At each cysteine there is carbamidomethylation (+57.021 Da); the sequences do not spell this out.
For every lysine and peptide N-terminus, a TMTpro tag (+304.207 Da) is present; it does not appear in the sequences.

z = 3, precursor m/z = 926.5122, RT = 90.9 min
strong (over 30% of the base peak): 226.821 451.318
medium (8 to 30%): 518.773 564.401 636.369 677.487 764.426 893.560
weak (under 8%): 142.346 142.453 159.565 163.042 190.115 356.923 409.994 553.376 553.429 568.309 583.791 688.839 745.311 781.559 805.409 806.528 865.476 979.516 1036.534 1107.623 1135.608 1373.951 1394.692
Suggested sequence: M[+15.9949]LAQTNGVDSGITYLSELIK (very high)
Modifications: oxidation on M1
Calculated monoisotopic mass: 2776.5178 Da
Intensity explained: 42%
Backbone bonds with an ion: 12 of 19
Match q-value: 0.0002
Protein match: Uncharacterized protein (Bd0075, Q6MRK3)
Species: Bdellovibrio bacteriovorus
Neutral mass: 2776.515 Da
Residues whose order the peaks leave open: M1-A3, D9-G11, I12-L15
Assignments: 451.318 is y1 | 564.401 is y2 | 636.369 is b3 | 677.487 is y3 | 764.426 is b4 | 806.528 is y4 | 865.476 is b5 | 893.560 is y5 | 979.516 is b6 | 1036.534 is b7 | 1135.608 is b8 | 1394.692 is b11

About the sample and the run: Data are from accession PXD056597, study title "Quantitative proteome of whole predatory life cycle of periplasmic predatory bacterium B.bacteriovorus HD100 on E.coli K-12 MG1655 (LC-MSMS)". The sample analysed here came from Bdellovibrio bacteriovorus HD100. Recorded for this sample: strain: HD100 and K-12 MG1655; material: cell pellet; genotype: wild type; medium: Ca/HEPES buffer. Proteolytic enzyme: trypsin. MS instrument: Orbitrap Fusion Lumos.